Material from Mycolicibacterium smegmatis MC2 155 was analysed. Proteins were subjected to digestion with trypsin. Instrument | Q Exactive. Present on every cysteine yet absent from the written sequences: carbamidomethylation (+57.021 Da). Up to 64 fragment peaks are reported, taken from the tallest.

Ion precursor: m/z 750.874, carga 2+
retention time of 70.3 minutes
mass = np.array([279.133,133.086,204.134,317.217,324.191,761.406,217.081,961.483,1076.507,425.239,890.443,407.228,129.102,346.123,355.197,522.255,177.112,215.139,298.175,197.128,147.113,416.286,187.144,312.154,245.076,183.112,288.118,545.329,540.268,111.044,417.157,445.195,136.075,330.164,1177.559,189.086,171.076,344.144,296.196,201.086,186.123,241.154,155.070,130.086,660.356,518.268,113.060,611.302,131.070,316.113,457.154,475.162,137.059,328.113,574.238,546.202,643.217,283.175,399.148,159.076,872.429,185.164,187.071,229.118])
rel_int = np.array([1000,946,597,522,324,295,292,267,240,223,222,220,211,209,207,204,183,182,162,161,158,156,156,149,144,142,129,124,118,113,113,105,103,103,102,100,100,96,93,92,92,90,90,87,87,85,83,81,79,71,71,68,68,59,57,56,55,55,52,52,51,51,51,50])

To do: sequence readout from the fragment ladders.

The precursor ion at m/z 750.874 carries charge 2+, so its neutral mass is 1499.733 Da.

y series, read from the C-terminus, starting from water plus a proton (19.018):
y1 147.113: +128.095 = K
y2 204.134: +57.021 = G
y3 317.217: +113.083 = L/I
y4 416.286: +99.069 = V
y5 545.329: +129.043 = E
y6 660.356: +115.027 = D
y7 761.406: +101.050 = T
y8 890.443: +129.037 = E
y9 961.483: +71.040 = A
y10 1076.507: +115.024 = D
y11 1177.559: +101.052 = T
From the last y ion up to MH+: 323.18 = residues not identified by this step

For the b series, read from the N-terminus and start from a proton (1.007):
b 324.191: +323.184 = residues not identified by this step
b 425.239: +101.048 = T
b 540.268: +115.029 = D
b 611.302: +71.034 = A

Putting the steps together: {323.184}TDAETDEVLGK. This is not a full sequence. Read L as L or I.

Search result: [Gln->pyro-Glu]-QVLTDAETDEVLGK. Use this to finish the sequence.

323.184 = [Gln->pyro-Glu]-QVL (calculated 323.185)
The peptide's calculated mass is 1499.736 Da.

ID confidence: almost certain
Fragment annotation:
- y1-H2O, 129.102
- y1-NH3, 130.086
- y1, 147.113
- int DA-CO, 159.076
- a2, 183.112
- y2-H2O, 186.123
- int DA, 187.071
- int LT-CO, 187.144
- int TD-CO, 189.086
- int LT-H2O, 197.128
- int AE, 201.086
- y2, 204.134
- int LT, 215.139
- int TD, 217.081
- int EV, 229.118
- int DE, 245.076
- int TDA, 288.118
- a3, 296.196
- int LTD-H2O, 312.154
- int DAE, 316.113
- y3, 317.217
- b3, 324.191
- int ETD-H2O, 328.113
- int LTD, 330.164
- int DEV, 344.144
- int ETD, 346.123
- b4-H2O, 407.228
- y4, 416.286
- b4, 425.239
- int TDEV, 445.195
- int ETDE, 475.162
- b5-H2O, 522.255
- b5, 540.268
- y5, 545.329
- b6, 611.302
- y6, 660.356
- y7, 761.406
- y8-H2O, 872.429
- y8, 890.443
- y9, 961.483
- y10, 1076.507
- y11, 1177.559